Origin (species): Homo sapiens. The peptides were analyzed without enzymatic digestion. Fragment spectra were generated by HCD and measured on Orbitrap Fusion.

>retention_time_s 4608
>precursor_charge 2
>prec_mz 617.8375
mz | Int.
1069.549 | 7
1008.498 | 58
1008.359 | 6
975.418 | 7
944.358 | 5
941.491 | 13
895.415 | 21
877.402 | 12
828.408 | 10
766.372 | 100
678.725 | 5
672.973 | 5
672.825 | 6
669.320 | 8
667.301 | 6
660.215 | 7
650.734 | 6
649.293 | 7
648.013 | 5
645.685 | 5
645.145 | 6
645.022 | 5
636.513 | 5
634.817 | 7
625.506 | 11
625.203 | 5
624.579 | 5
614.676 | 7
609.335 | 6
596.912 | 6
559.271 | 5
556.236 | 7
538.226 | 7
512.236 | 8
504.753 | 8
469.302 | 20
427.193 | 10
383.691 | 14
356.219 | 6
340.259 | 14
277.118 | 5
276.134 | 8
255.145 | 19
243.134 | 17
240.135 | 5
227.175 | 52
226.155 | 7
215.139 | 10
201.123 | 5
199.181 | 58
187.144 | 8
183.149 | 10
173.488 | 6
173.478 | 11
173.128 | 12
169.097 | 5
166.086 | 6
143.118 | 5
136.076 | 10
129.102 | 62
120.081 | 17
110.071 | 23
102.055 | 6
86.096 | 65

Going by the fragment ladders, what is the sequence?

A neutral mass of 1233.660 Da follows from the precursor at m/z 617.8375 with charge 2+.

y series, reading in from the C-terminus, initial value water plus a proton (19.018):
y2 255.145: +236.127 = a mass that would fit H + V
y4 427.193: +172.048 = a mass that would fit D + G
y5 556.236: +129.043 = E
y6 669.320: +113.084 = L/I
y7 766.372: +97.052 = P
y8 895.415: +129.043 = E
y9 1008.498: +113.083 = L/I
Delta mass, final y ion to intact peptide (MH+): 226.17 = a mass that would fit L/I + L/I

b fragments, read from the N-terminus, starting with one proton (1.007):
b2 227.175: +226.168 = a mass that would fit L/I + L/I
b3 340.259: +113.084 = L/I
b4 469.302: +129.043 = E

Combined: [gap 226.168]LEPLE[gap 172.048][gap 236.127]. These steps give only the mass of each gap. Any L could be I.

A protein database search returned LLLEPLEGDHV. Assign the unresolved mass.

- LL: calculated 226.168, observed 226.168
- GD: calculated 172.048, observed 172.048
- HV: calculated 236.127, observed 236.127
The whole peptide comes to 1233.661 Da, against 1233.660 measured.

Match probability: 99%
Peak labels: {"255.145": "y2", "427.193": "y4", "556.236": "y5", "669.320": "y6", "766.372": "y7", "383.691": "y7²⁺", "895.415": "y8", "1008.498": "y9", "504.753": "y9²⁺", "227.175": "b2", "340.259": "b3", "469.302": "b4", "538.226": "y5-H2O", "877.402": "y8-H2O", "199.181": "a2", "215.139": "LE-CO internal", "243.134": "LE internal", "356.219": "LLE internal", "512.236": "PLEGD internal", "649.293": "PLEGDH internal", "86.096": "immonium L/I", "102.055": "immonium E", "110.071": "immonium H"}